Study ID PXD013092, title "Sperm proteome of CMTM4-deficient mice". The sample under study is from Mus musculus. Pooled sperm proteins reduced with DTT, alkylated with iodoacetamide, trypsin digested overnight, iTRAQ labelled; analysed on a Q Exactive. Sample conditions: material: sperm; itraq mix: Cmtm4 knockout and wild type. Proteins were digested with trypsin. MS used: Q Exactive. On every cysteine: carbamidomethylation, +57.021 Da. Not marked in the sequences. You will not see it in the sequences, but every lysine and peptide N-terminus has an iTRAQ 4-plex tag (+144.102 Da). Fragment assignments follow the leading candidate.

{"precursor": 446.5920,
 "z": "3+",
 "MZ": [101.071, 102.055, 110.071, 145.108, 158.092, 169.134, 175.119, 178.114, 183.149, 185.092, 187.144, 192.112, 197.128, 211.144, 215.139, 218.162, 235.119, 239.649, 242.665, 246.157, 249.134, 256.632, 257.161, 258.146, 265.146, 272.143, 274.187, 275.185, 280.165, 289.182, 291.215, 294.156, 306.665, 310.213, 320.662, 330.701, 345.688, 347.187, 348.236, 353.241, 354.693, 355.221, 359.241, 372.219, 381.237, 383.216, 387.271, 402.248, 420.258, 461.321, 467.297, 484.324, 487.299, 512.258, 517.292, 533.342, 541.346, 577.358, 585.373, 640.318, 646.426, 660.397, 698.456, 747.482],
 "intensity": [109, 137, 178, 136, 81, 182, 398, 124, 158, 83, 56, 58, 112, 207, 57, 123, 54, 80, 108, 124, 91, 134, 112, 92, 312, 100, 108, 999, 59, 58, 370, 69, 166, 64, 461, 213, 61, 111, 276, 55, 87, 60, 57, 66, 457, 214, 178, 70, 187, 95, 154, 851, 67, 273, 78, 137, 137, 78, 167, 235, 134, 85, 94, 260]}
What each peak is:
y1 175.119
y2 274.187
y3 387.271
y4 484.324
y4^2+ 242.665
y5 585.373
y6 698.456
b1 246.157
b2 383.216
b2^2+ 192.112
b3 512.258
b3^2+ 256.632
b4 640.318
b4^2+ 320.662
y1-NH3 158.092
y2-NH3 257.161
y4-NH3 467.297
a1 218.162
a2 355.221
int(PLV) 310.213
imm. Q 101.071
imm. E 102.055
imm. H 110.071
intact tag 145.108
Best hit: THEQLTPLVR
Est. probability: 0.99
PTMs: only the fixed ones | Formula: C56[13C]3H100N17[15N]O17 | Theoretical neutral mass: 1336.7585 Da | Precursor error: -3.2 ppm | Share of listed intensity explained: 43% | Order not fixed by the main ion series: none